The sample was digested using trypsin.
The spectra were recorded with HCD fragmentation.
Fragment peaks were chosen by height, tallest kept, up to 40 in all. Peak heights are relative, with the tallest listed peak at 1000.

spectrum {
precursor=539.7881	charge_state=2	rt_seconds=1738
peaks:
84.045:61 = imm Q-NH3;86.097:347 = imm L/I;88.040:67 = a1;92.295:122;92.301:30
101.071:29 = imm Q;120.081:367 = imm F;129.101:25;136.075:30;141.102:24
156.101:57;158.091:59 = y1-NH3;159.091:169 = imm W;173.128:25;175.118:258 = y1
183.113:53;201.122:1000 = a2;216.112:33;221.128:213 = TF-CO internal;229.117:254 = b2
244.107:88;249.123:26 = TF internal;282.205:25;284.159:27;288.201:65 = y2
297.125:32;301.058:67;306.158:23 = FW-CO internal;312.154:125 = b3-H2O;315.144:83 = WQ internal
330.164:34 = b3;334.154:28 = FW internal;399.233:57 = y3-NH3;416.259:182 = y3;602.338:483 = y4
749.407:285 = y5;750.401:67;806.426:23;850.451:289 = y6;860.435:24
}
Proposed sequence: DLTFWQLR (firm)
Molecular formula: C51H75N13O13
Theoretical neutral mass: 1077.5607 Da
Error: +0.8 ppm
Matched intensity: 86%
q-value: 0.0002